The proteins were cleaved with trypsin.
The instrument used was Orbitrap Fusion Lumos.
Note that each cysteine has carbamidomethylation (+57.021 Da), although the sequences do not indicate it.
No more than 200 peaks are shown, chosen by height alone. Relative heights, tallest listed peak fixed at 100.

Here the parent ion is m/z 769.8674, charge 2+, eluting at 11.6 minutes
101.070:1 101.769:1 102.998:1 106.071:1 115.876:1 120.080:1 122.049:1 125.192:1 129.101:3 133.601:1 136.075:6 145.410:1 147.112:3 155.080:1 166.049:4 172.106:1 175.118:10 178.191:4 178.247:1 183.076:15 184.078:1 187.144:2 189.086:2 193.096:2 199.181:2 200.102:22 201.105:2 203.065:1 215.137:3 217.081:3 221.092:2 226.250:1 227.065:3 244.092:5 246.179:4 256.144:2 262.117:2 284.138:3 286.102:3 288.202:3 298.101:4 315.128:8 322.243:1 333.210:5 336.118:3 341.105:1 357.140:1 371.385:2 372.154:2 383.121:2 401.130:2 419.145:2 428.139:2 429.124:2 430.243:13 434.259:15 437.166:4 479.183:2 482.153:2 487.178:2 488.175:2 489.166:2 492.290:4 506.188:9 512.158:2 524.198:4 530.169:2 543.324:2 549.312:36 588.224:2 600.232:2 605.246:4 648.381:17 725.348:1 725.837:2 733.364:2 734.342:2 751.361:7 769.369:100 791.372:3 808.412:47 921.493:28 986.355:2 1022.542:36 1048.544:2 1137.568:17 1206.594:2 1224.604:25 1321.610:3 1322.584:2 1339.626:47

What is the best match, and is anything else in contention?
AQDSDTLCVGGFIR (confidence 99%)

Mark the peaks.
808.412: y7 | 1339.626: y12 | 1022.542: y9 | 549.312: y5 | 921.493: y8 | 1224.604: y11 | 200.102: b2 | 1137.568: y10 | 648.381: y6 | 183.076: b2-NH3 | 175.118: y1 | 315.128: b3 | 244.092: internal-QD | 492.290: y4 | 298.101: b3-NH3 | 1321.610: y12-H2O | 215.137: internal-TL | 288.202: y2 | 217.081: internal-DT | 187.144: internal-TL-CO | 734.342: y13^2+ | 262.117: internal-GGF | 1206.594: y11-H2O | 201.105: b2 isotope | 189.086: internal-DT-CO | 725.837: y13-NH3^2+ | 203.065: internal-DS | 184.078: b2-NH3 isotope | 101.070: imm. Q | 172.106: a2 | 120.080: imm. F

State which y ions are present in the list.
y1, y2, y4, y5, y6, y7, y8, y9, y10, y11, y12 and y13.

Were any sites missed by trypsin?
Zero missed sites.

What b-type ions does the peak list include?
b2 and b3.

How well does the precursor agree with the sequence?
Against the calculated m/z of 769.8670, the error is +0.5 ppm.